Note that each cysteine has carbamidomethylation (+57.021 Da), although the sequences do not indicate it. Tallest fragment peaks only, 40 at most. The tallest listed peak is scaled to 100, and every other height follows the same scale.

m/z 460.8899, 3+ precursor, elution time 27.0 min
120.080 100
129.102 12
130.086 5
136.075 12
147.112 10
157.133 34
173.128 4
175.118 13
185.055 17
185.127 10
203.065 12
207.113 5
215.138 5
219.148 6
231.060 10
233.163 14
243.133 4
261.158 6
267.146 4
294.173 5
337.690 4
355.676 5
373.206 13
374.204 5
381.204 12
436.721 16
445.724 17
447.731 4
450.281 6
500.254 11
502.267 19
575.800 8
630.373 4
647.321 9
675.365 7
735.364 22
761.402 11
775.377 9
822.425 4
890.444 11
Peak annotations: y1 +R at 175.118, y3 +FK at 450.281, y4²⁺ +H at 294.173, y5²⁺ +S at 337.690, y6 +S at 761.402, y6²⁺ at 381.204, y7 +E at 890.444, y7²⁺ at 445.724, y8²⁺ +L at 502.267, y9²⁺ +F at 575.800, b2 +DD at 231.060, y7-H2O²⁺ at 436.721, a2 at 203.065, int LE-CO at 215.138, int FL-CO at 233.163, int LE at 243.133, int FL at 261.158, imm(F) at 120.080
Sequences that fit:
1. DDFLESSHFKR, probability 0.99
Modified residues: none
Molecular formula: C61H89N17O20
Theoretical neutral mass: 1379.6470 Da
Precursor error: +0.6 ppm
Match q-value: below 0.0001
From protein: Ku domain-containing protein (cku-70, Q9U2D2)
Observed mass: 1379.648 Da
Order taken from the database: F9-K10

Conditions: Sample origin: Caenorhabditis elegans. Immunoprecipitation-mass spectrometry was used to identify protein components of PGL granules in heat-stressed Caenorhabditis elegans embryos. GFP::PGL-3 was pulled down with GFP-Trap beads from extracts of embryos grown at 26 °C and compared with a GFP-only control pull-down. The sample: material: embryos; treatment: heat stress (26 °C); extract: GFP-Trap immunoprecipitation. The peptides come from proteins digested with trypsin. Data were collected with HCD fragmentation on Orbitrap Exploris 480.